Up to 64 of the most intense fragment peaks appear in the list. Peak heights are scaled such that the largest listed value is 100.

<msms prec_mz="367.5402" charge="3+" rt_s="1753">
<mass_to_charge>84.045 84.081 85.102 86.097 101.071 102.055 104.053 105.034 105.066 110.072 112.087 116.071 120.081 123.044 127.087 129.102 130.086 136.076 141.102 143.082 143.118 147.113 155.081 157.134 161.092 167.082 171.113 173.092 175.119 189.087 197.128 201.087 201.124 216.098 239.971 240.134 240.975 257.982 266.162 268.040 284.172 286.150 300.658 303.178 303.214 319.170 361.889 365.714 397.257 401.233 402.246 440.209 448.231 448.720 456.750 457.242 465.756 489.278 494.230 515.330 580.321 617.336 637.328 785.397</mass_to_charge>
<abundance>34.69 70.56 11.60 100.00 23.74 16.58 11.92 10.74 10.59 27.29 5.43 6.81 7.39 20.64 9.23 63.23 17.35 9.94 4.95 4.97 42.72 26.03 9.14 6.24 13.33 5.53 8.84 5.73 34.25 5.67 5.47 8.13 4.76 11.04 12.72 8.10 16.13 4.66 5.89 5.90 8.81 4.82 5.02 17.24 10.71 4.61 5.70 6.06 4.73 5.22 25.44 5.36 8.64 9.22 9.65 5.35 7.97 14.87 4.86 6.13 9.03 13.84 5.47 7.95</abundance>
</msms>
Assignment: AVEALQGEKR
Estimated confidence: very high
Molecular formula: C46H81N15O16; Calculated monoisotopic mass: 1099.5986 Da; Precursor error: +0.2 ppm; Explained intensity: 45%; Cleavages seen: 7 of 9; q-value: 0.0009; Source protein: Mitotic checkpoint serine/threonine-protein kinase BUB1 beta (BUB1B, O60566); Protein positions: 105-114; Organism: Homo sapiens; Residues the ladder does not order: A1-V2, G7-E8
Labelled peaks:
m/z 175.119: y1
m/z 303.214: y2
m/z 489.278: y4
m/z 617.336: y5
m/z 365.714: y6++
m/z 401.233: y7++
m/z 465.756: y8++
m/z 171.113: b2
m/z 300.658: y5-NH3++
m/z 456.750: y8-H2O++
m/z 457.242: y8-NH3++
m/z 143.118: a2
m/z 84.045: imm E-H2O
m/z 84.081: imm K-NH3
m/z 86.097: imm L/I
m/z 101.071: imm Q
m/z 102.055: imm E
m/z 112.087: imm R-NH3

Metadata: Species listed for the study: Homo sapiens and Mus musculus. Protease for the digest: trypsin. These spectra were measured on Q Exactive.